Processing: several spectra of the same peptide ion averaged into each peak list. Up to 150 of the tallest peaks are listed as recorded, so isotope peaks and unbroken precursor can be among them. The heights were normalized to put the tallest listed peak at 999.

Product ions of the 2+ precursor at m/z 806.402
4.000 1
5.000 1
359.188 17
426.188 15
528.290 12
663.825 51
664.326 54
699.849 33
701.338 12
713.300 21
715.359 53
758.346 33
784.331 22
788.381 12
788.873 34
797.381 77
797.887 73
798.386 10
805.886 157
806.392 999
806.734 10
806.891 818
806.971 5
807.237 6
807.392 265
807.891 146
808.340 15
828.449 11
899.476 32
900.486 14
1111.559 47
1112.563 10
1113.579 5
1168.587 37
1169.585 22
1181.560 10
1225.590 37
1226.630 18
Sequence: DVATGGPDALSTHDKK
Certainty: 0.90
Molecular formula: C67H110N20O26
Share of listed intensity explained: 88%
Bonds covered: 7 of 15
Residues the ladder does not order: D1-A3, P7-D8, S11-K16
Identified fragments: p++ at 806.392 | p++ isotope at 806.891 | p++ 2nd isotope at 807.392 | p++ 3rd isotope at 807.891 | p-H2O++ at 797.381 | p-H2O++ isotope at 797.887 | y(13)++ isotope at 664.326 | y(6) at 715.359 | y(13)++ at 663.825 | y(10) at 1111.559 | y(12) at 1225.590 | y(11) at 1168.587 | y(8) at 899.476 | y(11) isotope at 1169.585 | b(9) at 784.331 | b(8) at 713.300 | b(5)-H2O at 426.188 | y(8) isotope at 900.486 | y(7) at 828.449 | y(10) isotope at 1112.563 | p-H2O++ 2nd isotope at 798.386 | y(10) 2nd isotope at 1113.579

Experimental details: Organism: Zea mays. MS/MS fragmentation: CID.